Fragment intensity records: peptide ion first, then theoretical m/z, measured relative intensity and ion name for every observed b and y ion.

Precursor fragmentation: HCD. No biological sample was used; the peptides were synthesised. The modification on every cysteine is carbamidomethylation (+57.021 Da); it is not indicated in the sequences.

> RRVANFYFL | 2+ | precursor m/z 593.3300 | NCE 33
132.102 116 y1
279.170 554 y2
299.183 168 b5²⁺
313.210 38 b2
372.717 386 b6²⁺
454.248 999 b7²⁺
527.783 547 b8²⁺
597.358 69 b5
744.426 179 b6
907.490 171 b7
1054.558 33 b8

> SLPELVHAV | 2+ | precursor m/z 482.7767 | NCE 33
118.086 69 y1
189.123 161 y2
201.123 230 b2
298.176 7 b3
326.182 749 y3
382.719 999 y7²⁺
425.251 146 y4
439.261 237 y8²⁺
538.335 282 y5
540.303 9 b5
667.377 295 y6
764.430 387 y7

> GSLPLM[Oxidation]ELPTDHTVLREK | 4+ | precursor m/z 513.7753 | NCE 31
145.061 47 b2
147.113 21 y1
258.145 23 b3
276.155 5 y2
355.198 24 b4
373.232 5 y6²⁺
399.219 75 y10³⁺
432.257 31 y3
441.761 110 y7²⁺
468.282 31 b5
499.275 59 y8²⁺
528.940 11 y13³⁺
545.341 58 y4
549.799 91 y9²⁺
566.635 18 y14³⁺
592.982 106 b16³⁺
598.325 999 y10²⁺
598.985 275 y15³⁺
615.317 21 b6
636.680 24 y16³⁺
644.409 84 y5
654.867 85 y11²⁺
719.388 83 y12²⁺
744.360 83 b7
745.457 125 y6
792.906 104 y13²⁺
849.448 45 y14²⁺
882.516 70 y7
997.543 28 y8
1098.590 23 y9
1195.643 42 y10

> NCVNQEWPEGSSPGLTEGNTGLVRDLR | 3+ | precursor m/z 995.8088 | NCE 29
175.119 73 y1
275.081 284 b2
288.203 393 y2
374.149 178 b3
403.230 13 y3
488.192 51 b4
550.812 31 y10²⁺
616.251 53 b5
665.857 20 y12²⁺
745.293 71 b6
750.910 14 y14²⁺
799.436 101 y15²⁺
842.952 39 y16²⁺
886.469 17 y17²⁺
914.979 169 y18²⁺
979.500 54 y19²⁺
1028.027 999 y20²⁺
1100.617 38 y10
1121.067 421 y21²⁺
1185.588 165 y22²⁺
1249.617 66 y23²⁺
1306.639 191 y24²⁺
1356.173 97 y25²⁺